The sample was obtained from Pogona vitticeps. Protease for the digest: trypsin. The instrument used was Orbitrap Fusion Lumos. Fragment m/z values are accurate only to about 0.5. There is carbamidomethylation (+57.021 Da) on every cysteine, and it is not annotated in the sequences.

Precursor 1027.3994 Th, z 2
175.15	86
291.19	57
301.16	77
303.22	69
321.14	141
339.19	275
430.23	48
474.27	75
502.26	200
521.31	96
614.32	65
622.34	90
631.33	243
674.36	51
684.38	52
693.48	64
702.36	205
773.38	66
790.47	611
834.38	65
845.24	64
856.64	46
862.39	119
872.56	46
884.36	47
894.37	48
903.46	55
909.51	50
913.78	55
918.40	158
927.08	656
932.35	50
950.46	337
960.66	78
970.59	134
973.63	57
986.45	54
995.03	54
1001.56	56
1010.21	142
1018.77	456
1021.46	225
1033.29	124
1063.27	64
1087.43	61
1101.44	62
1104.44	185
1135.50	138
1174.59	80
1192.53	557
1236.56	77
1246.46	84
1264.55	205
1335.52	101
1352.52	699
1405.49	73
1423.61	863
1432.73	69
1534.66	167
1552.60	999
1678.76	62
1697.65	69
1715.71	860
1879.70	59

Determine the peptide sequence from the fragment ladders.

At charge 2+, a precursor m/z of 1027.3994 gives a neutral mass of 2052.784 Da.

Beginning at water plus a proton (19.018), read the y ions from the C-terminus:
y1 175.15: +156.13 = R
y(n) 521.31: +346.16 = possibly C(+57.02) + W
y(n) 622.34: +101.03 = T
y(n) 693.48: +71.14 = A
y(n) 790.47: +96.99 = P
y(n) 950.46: +159.99 = C(+57.02)
y(n) 1021.46: +71.00 = A
y(n) 1135.50: +114.04 = N
y(n) 1192.53: +57.03 = G
y(n) 1352.52: +159.99 = C(+57.02)
y(n) 1423.61: +71.09 = A
y(n) 1552.60: +128.99 = E
y(n) 1715.71: +163.11 = Y
MH+ minus the last y ion: 338.08 = a gap (residues unknown)

We read the b series from the N-terminus, starting from a proton (1.007):
b(n) 339.19: +338.18 = a gap (residues unknown)
b(n) 502.26: +163.07 = Y
b(n) 631.33: +129.07 = E
b(n) 702.36: +71.03 = A
b(n) 862.39: +160.03 = C(+57.02)
b(n) 1033.29: +170.90 = possibly G + N
b(n) 1104.44: +71.15 = A
b(n) 1264.55: +160.11 = C(+57.02)
b(n) 1432.73: +168.18 = possibly A + P
b(n) 1879.70: +446.97 = a gap (residues unknown)
The whole peptide (MH+ - H2O) lies 156.08 above the last b ion, matching R

From these steps alone: [338.18]YEACGNACPAT[346.16]R.

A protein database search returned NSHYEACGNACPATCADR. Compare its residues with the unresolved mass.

- NSH: calculated 338.134, observed 338.18
- C(cam)AD: calculated 346.095, observed 346.16
Whole peptide: calculated 2052.784 Da, measured 2052.784.

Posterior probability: 0.99
Ion assignments:
y_14 1552.60
y_13 1423.61
y_15 1715.71
y_12 1352.52
y_16++ 927.08
y_7 790.47
y_11 1192.53
precursor-H2O++ 1018.77
y_8 950.46
b_3 339.19
b_5 631.33
y_9 1021.46
b_6 702.36
b_11 1264.55
b_4 502.26
b_10 1104.44
y_14-H2O 1534.66
b_3-H2O 321.14
y_10 1135.50
y_17++ 970.59
b_9 1033.29
b_7 862.39
y_12-NH3 1335.52
y_4 521.31
y_5 622.34
y_1 175.15
b_11-H2O 1246.46
y_11-H2O 1174.59
a_11 1236.56
a_4 474.27
y_13-H2O 1405.49
y_15-H2O 1697.65
b_13 1432.73
y_7-NH3 773.38
b_5-NH3 614.32
a_7 834.38
b_7-NH3 845.24
y_6 693.48
b_10-NH3 1087.43
b_17 1879.70
b_6-H2O 684.38
a_6 674.36
y_8-H2O 932.35